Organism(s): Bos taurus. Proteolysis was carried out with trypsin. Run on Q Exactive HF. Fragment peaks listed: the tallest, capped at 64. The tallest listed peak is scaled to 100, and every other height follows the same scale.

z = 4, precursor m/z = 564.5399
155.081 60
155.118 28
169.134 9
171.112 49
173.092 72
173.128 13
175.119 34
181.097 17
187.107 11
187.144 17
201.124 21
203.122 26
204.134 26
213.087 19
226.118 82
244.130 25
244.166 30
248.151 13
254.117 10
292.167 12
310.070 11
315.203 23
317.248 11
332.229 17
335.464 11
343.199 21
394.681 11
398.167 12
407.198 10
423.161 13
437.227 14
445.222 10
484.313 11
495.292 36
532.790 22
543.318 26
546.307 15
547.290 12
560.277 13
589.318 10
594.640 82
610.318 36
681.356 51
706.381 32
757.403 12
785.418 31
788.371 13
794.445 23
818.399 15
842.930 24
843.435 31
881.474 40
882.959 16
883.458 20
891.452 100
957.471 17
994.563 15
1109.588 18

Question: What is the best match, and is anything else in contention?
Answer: ATAVMPDGQFKDISLADYKGK
Confidence in the match: high
Competing matches: none

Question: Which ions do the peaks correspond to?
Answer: b2-H2O at 155.081, int. AV at 171.112, b2 at 173.092, int. IS-CO at 173.128, y2-NH3 at 187.107, int. IS at 201.124, y2 at 204.134, int. PD at 213.087, b3-H2O at 226.118, b3 at 244.130, y4++ at 248.151, int. YK at 292.167, y3-NH3 at 315.203, y3 at 332.229, b4 at 343.199, int. PDGQ at 398.167, y4 at 495.292, precursor-NH3++++ at 560.277, y16+++ at 594.640, y5 at 610.318, y6 at 681.356, y14++ at 785.418, y7 at 794.445, y15++ at 842.930, y15++ iso1 at 843.435, y8 at 881.474, y16++ at 891.452, y9 at 994.563, y10 at 1109.588

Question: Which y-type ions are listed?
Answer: y2, y3, y4, y5, y6, y7, y8, y9, y10, y14, y15 and y16.

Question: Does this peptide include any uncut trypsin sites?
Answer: Uncut after K11 and K19; total 2.